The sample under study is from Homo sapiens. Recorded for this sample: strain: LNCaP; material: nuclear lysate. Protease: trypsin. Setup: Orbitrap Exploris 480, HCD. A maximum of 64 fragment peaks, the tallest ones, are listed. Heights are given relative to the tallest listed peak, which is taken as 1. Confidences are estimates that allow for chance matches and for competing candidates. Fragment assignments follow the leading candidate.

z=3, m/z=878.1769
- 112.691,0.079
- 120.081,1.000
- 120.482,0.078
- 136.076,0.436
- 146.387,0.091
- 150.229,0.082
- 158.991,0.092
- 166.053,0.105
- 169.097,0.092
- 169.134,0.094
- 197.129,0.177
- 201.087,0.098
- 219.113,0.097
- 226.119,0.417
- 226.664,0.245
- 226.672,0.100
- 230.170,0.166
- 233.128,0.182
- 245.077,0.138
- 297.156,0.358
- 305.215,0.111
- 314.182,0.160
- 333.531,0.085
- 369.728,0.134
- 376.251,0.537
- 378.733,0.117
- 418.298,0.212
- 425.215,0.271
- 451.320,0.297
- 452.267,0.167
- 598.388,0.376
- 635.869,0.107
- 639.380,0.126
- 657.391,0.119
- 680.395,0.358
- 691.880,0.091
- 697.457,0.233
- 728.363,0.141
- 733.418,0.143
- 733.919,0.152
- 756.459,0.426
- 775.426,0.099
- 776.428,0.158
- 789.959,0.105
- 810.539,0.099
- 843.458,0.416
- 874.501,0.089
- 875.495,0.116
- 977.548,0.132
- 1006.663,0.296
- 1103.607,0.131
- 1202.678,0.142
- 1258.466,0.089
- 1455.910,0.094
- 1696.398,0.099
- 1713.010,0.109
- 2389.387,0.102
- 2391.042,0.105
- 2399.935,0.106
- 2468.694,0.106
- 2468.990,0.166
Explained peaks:
451.320 y1 +K[+304.2071]
598.388 y2 +F
697.457 y3 +V
810.539 y4 +L
1006.663 y6 +PV
376.251 b1 +[+304.2071]-A
657.391 b4 +PPS
756.459 b5 +V
1103.607 b8 +FAE
1202.678 b9 +V
639.380 b4-H2O
297.156 int. PQA
425.215 int. PQAQ
120.081 imm(F)
305.215 tag ion
Sequence: [+304.2071]-APPSVFAEVPQAQPVLVFK[+304.2071] (confidence 99%)
Modifications: a TMTpro tag on the N-terminus and a TMTpro tag on K19 | Chemical formula: C113[13C]14H200N24[15N]4O31 | Calculated monoisotopic mass: 2631.5285 Da | Precursor mass error: -7.5 ppm | Matched intensity: 40% | Bond coverage: 10 of 18 | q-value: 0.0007 | Source protein: Aspartate aminotransferase, cytoplasmic (GOT1, P17174) | Species: Homo sapiens | Neutral mass: 2631.509 Da | Residues the ladder does not order: P2-S4, F6-E8, P10-Q13, P14-V15